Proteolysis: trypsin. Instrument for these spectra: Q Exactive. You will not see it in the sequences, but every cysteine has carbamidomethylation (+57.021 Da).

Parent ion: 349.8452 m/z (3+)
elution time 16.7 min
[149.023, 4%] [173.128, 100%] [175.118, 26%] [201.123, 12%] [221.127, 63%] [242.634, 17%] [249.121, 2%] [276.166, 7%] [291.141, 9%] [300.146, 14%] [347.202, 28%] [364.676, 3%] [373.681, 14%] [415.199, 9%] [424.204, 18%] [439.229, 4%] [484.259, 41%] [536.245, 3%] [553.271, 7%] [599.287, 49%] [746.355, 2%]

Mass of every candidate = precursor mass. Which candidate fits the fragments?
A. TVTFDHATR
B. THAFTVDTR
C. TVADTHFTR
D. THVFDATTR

Candidate A.

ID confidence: 0.99
Assignments:
a2 173.128
y1 175.118
b2 201.123
TF-CO internal 221.127
y4++ 242.634
TF internal 249.121
y2 276.166
y5-H2O++ 291.141
y5++ 300.146
y3 347.202
y6-H2O++ 364.676
y6++ 373.681
y7-H2O++ 415.199
y7++ 424.204
y4 484.259
y5 599.287
y6 746.355